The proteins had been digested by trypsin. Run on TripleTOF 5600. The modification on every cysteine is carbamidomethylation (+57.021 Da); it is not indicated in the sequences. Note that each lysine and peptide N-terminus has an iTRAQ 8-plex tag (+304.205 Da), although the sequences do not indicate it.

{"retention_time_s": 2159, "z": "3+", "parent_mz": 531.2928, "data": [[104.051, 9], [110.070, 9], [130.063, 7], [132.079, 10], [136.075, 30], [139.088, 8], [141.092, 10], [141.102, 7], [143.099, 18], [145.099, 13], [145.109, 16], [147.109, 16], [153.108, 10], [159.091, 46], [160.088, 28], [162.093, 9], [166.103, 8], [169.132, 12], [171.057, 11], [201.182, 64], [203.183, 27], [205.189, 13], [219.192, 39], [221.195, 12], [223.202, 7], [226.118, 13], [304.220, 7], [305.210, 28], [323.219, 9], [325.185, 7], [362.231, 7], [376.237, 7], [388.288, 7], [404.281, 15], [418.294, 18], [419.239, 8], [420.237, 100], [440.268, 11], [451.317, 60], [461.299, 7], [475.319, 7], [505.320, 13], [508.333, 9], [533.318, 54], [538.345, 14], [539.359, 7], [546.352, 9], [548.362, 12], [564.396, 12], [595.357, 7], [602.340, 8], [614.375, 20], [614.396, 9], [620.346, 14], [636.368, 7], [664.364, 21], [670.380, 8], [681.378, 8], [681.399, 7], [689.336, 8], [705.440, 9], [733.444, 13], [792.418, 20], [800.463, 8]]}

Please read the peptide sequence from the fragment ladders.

Given a precursor m/z of 531.2928 and a charge of 3+, the neutral mass equals 1590.857 Da.

y ions read from the C-terminal end; the starting point is water plus a proton (19.018):
y1 451.317: +432.299 = K(+304.21)
y2 614.375: +163.058 = Y
y3 800.463: +186.088 = W
What is left from the last y ion to MH+: 791.40 = a gap of unknown composition

For the b series, read from the N-terminus and start from a proton (1.007):
b1 420.237: +419.230 = D with the terminal +304.21
b2 533.318: +113.081 = L/I
b3 664.364: +131.046 = M
b4 792.418: +128.054 = Q
End of the b ladder to MH+ - H2O: 781.44 = a gap of unknown composition

The spectrum matches DLMQWYK, whose calculated mass is 1590.869 Da. The mass differences alone cannot distinguish L from I.

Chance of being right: 99%
Peak assignments: {"420.237": "b1", "451.317": "y1", "533.318": "b2", "159.091": "immonium W", "136.075": "immonium Y", "305.210": "whole tag", "664.364": "b3", "792.418": "b4", "614.375": "y2", "505.320": "a2", "104.051": "immonium M", "800.463": "y3", "636.368": "a3"}